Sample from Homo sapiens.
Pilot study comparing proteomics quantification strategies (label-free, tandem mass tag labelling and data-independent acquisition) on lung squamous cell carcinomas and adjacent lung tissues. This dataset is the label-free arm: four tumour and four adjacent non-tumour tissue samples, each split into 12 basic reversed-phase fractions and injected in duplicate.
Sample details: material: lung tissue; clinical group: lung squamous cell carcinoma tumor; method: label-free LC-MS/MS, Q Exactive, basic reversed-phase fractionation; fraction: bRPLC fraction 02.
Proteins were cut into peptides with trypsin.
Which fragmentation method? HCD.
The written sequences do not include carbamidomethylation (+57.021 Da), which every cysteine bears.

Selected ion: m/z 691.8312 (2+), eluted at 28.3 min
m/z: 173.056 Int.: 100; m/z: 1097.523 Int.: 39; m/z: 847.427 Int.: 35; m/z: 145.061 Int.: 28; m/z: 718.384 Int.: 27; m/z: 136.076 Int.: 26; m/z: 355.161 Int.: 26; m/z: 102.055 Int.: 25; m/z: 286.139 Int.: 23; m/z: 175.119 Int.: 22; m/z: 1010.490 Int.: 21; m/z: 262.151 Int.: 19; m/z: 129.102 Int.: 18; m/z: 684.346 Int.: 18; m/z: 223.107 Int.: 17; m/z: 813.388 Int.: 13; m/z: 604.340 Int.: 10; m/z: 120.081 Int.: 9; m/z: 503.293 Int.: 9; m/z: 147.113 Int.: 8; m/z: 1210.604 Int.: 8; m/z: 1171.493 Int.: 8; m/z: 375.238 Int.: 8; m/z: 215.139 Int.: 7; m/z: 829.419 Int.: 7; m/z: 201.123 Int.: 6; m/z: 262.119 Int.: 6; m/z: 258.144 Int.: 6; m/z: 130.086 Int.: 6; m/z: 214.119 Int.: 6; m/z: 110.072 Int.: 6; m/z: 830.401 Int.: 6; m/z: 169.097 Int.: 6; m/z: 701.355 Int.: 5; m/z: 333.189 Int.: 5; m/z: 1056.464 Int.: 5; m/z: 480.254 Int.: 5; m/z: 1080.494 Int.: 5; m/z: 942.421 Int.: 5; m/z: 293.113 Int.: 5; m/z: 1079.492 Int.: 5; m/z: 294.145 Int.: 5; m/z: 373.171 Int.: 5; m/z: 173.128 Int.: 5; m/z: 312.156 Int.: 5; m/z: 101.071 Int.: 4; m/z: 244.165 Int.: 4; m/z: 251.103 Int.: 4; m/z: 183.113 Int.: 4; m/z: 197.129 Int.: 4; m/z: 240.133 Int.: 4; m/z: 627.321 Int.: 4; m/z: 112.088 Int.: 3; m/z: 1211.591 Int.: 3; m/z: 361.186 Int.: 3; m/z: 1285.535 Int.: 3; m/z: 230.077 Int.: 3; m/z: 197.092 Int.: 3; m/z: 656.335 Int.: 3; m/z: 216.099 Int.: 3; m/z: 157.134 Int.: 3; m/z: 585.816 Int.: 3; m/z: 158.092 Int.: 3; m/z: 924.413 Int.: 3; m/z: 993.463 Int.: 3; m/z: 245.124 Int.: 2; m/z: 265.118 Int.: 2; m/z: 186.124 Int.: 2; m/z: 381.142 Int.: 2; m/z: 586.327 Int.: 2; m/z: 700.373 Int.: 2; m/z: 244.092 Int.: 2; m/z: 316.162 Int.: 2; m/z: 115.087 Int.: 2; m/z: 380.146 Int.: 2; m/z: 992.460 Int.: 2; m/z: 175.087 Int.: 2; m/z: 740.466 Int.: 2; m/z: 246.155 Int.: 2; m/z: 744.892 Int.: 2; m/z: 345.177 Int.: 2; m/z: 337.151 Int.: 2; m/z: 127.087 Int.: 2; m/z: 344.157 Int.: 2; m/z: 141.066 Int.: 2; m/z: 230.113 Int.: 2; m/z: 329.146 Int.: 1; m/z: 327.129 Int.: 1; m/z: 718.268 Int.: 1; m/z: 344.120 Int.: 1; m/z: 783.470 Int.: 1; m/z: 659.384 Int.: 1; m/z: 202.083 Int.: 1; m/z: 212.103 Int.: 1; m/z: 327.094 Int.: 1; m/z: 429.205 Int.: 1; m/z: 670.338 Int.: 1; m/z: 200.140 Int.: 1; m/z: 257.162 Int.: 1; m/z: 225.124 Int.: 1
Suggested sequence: [+43.0058]-EISYENTQISR (confidence 0.99)
Modified residues: carbamylation on the N-terminus
Molecular formula: C57H91N17O23
Monoisotopic mass: 1381.6474 Da
Matched intensity: 70%
Species: Homo sapiens
Neutral mass: 1381.648 Da
Order not shown by the fragments: none
Identified fragments: 175.119: y1, 262.151: y2, 375.238: y3, 503.293: y4, 604.340: y5, 718.384: y6, 847.427: y7, 1010.490: y8, 1097.523: y9, 1210.604: y10, 173.056: b1, 286.139: b2, 373.171: b3, 158.092: y1-17, 245.124: y2-17, 586.327: y5-18, 700.373: y6-18, 701.355: y6-17, 829.419: y7-18, 830.401: y7-17, 993.463: y8-17, 1080.494: y9-17, 355.161: b3-18, 145.061: a1, 258.144: a2, 345.177: a3, 173.128: int(IS-28), 183.113: int(IS-18), 201.123: int(IS), 212.103: int(TQ-18), 216.099: int(NT), 223.107: int(SY-28), 230.113: int(TQ), 244.092: int(EN), 251.103: int(SY), 265.118: int(YE-28), 293.113: int(YE), 344.157: int(NTQ), 380.146: int(SYE), 101.071: imm(Q), 102.055: imm(E), 112.088: imm(R-17), 136.076: imm(Y)
Looks chimeric with: VNDNEEGFFSAR, charge 2, m/z 692.81; its peaks: 214.119: b2, 246.155: y2, 329.146: b3, 333.189: y3, 480.254: y4, 627.321: y5, 684.346: y6, 813.388: y7, 1171.493: y10, 1285.535: y11